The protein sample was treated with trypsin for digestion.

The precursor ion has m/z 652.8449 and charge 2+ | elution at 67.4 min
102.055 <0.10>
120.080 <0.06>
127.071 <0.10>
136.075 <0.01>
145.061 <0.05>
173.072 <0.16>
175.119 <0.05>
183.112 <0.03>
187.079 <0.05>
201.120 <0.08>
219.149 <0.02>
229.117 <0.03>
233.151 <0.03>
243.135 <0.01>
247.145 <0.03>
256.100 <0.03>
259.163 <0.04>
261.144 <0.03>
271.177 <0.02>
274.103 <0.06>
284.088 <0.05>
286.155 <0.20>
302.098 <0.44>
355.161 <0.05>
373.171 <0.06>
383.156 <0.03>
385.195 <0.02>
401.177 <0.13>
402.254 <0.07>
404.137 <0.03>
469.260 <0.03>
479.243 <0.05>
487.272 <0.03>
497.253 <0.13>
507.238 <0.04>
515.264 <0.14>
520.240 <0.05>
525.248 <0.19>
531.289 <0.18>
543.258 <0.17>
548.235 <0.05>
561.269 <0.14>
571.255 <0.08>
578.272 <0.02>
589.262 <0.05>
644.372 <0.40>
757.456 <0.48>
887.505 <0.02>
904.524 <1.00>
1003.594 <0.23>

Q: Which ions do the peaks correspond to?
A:
y_1 +R	175.119
y_4 +ENL	531.289
y_5 +L	644.372
y_6 +L	757.456
y_7 +F	904.524
y_8 +V	1003.594
b_3 +DGE	302.098
b_5 +VF	548.235
y_2-NH3	271.177
y_7-NH3	887.505
b_3-H2O	284.088
b_4-H2O	383.156
a_2	145.061
a_3	274.103
a_5	520.240
internal VF-CO	219.149
internal EV	229.117
internal LE	243.135
internal VF	247.145
imm. E	102.055
imm. F	120.080

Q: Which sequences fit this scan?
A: DGEVFLLENLR
Reliability: 99%
Runners-up: none close

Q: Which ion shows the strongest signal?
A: The ion y_7 gives the peak at m/z 904.524; it corresponds to the last 7 residues (FLLENLR), charge 1+.